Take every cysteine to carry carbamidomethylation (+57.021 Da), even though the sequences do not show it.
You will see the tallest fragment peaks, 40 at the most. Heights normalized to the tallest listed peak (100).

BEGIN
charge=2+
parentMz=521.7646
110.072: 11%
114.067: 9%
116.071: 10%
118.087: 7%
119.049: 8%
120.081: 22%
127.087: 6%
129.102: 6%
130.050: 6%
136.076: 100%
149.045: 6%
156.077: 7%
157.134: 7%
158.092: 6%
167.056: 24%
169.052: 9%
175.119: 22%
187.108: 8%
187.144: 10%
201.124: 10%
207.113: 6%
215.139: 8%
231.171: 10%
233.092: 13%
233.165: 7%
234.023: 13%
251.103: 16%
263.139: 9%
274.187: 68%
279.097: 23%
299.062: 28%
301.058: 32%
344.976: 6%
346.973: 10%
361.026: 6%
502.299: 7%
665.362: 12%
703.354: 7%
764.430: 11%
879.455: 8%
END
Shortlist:
1. YDVYLDVR (99%)
Modified residues: none | Theoretical neutral mass: 1041.5131 Da | Mass error: +1.5 ppm | Bond coverage: 6 of 7 | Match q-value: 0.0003 | Source protein: Deoxyribonuclease-1 (Dnase1, P21704) | Position in protein: 170-177 | Taxon: Rattus norvegicus | Measured neutral mass: 1041.515 Da | Residues the ladder does not order: L5-D6
Annotated peaks:
- Imm-Y, 136.076
- y2, 274.187
- b2, 279.097
- y1, 175.119
- a2, 251.103
- y5, 665.362
- y6, 764.430
- internal-VY, 263.139
- y7, 879.455
- y4, 502.299
- y1-NH3, 158.092

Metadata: The sample was sourced from Rattus norvegicus. Sample conditions: method: nanoLC-MS/MS, data-dependent acquisition, label-free. Protein digestion was performed with trypsin.